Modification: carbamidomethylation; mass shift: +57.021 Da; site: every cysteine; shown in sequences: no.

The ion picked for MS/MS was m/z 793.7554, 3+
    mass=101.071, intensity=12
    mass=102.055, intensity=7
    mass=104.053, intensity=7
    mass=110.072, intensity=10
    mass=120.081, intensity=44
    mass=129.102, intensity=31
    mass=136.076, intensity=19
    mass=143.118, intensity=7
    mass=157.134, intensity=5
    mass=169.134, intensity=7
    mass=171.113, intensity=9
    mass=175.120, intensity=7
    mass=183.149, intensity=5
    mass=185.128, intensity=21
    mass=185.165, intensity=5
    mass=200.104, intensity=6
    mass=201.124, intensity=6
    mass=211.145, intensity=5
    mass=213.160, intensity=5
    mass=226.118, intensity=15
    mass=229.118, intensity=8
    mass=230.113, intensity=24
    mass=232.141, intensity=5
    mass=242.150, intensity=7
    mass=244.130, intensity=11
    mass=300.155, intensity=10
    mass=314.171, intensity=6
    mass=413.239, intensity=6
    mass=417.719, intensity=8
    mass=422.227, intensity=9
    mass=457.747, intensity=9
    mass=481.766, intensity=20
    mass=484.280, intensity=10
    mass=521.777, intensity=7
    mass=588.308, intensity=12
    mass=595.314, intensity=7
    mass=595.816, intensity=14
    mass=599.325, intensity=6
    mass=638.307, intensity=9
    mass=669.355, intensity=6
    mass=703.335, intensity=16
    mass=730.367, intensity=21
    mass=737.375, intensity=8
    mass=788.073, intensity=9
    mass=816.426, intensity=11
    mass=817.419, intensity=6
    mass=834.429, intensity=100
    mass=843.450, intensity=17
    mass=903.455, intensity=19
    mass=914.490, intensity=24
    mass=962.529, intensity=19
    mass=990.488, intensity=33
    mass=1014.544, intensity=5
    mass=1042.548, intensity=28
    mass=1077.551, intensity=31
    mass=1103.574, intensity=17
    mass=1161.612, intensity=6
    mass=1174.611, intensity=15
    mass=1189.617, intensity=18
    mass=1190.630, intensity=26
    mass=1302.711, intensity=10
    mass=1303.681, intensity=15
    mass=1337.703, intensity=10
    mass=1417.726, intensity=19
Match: SRINAGMLAQFIDKPVCFVGR
Reliability: almost certain, 99%
Modified residues: only the fixed ones; Theoretical neutral mass: 2378.2351 Da; Protein: Replication protein A 14 kDa subunit (RPA3, P35244); Residues: 10-30; Measured neutral mass: 2378.244 Da
Labelled peaks:
y1+ 175.120
y2+ 232.141
y5+ 638.307
y6+ 737.375
y7+ 834.429
y7++ 417.719
y8+ 962.529
y8++ 481.766
y9+ 1077.551
y10+ 1190.630
y10++ 595.816
y11+ 1337.703
y11++ 669.355
b6+ 599.325
b7+ 730.367
b8+ 843.450
b8++ 422.227
b9+ 914.490
b9++ 457.747
b10+ 1042.548
b10++ 521.777
b11+ 1189.617
b11++ 595.314
b12+ 1302.711
b13+ 1417.726
a11+ 1161.612
parent-NH3+++ 788.073
internal LA-CO 157.134
internal LA 185.128
internal AQ 200.104
internal ID-CO 201.124
internal ID 229.118
internal DK 244.130
imm(Q) 101.071
imm(M) 104.053
imm(F) 120.081

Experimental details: Material from Homo sapiens was analysed. Experimental condition: extract: whole proteome; method: triplex SILAC (light/medium/heavy), basic reversed-phase fractionation, Q Exactive; silac mix: light DMSO, medium lenalidomide 1 uM, heavy lenalidomide 10 uM; fraction: 07. Proteolytic enzyme: trypsin. Fragmentation method: HCD.